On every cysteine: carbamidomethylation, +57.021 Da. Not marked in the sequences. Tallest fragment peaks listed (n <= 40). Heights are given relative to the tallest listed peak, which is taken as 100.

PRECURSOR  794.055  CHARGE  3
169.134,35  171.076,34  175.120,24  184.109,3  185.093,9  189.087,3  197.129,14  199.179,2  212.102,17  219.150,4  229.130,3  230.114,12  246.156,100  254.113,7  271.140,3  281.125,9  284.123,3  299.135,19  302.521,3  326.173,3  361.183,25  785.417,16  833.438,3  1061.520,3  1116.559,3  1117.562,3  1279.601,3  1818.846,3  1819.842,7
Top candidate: GATSPVEDFTTGRFEPVLDDAR
Assignment confidence: highly likely, 90%
Mods: none; Calculated mass: 2379.1343 Da; Share of listed intensity explained: 85%; Bonds covered: 6 of 21; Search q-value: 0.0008; Order taken from the database: G1-T3, S4-R13, F14-E15, P16-D19
Assignments: 169.13 (PV-CO internal); 171.08 (TS-H2O internal); 175.12 (y1); 185.09 (SP internal); 189.09 (TS internal); 197.13 (PV internal); 212.10 (b3-H2O); 229.13 (y2-NH3); 230.11 (b3); 246.16 (y2); 299.14 (b4-H2O); 326.17 (PVE internal); 361.18 (y3); 785.42 (y7); 1061.52 (y9)

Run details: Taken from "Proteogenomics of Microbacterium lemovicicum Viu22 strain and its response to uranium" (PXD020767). The origin of the sample is Microbacterium sp. LEw-1055. The sample: strain: Viu22. The sample was digested using trypsin. The data come from Q Exactive HF.